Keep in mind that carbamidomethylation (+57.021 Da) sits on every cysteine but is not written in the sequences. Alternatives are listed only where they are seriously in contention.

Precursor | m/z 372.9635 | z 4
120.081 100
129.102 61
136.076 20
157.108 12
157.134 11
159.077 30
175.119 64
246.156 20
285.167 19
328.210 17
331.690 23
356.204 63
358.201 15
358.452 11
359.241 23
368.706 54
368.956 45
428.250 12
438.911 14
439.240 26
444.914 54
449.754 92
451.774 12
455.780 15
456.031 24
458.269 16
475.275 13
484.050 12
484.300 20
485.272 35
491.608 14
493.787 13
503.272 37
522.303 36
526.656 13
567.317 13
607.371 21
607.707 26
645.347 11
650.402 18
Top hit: RQAFAPRPAYRR (confidence 99%)
Modifications: none; Theoretical neutral mass: 1487.8222 Da; Precursor error: +1.8 ppm; Bonds covered: 7 of 11; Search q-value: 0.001; Source protein: Ras GTPase-activating protein-binding protein 2 (LOC113493164, A0A7E5VES6); Species: Trichoplusia ni; Peptide ends: one end was not made by the enzyme
Peak labels: 120.081 [immonium F]; 136.076 [immonium Y]; 157.108 [y1-H2O]; 175.119 [y1]; 285.167 [b2]; 328.210 [a3]; 331.690 [y5++]; 356.204 [b3]; 368.706 [precursor-NH3++++]; 368.956 [precursor-NH3++++ M+1]; 438.911 [b11+++]; 444.914 [y11+++]; 449.754 [y7-NH3++]; 458.269 [y7++]; 475.275 [a4]; 485.272 [y8-NH3++]; 493.787 [y8++]; 503.272 [b4]; 567.317 [y9++]; 645.347 [y5-NH3]

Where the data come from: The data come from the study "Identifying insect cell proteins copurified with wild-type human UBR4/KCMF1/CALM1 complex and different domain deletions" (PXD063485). Organism of origin: Trichoplusia ni. Recorded for this sample: strain: High Five cells; material: purified recombinant human UBR4/KCMF1/CALM1 complex with copurified insect proteins; extract: HisTrap affinity and size-exclusion purification. Proteins were digested with Asp-N. Tandem mass spectra were obtained on Orbitrap Exploris 480 by means of HCD fragmentation.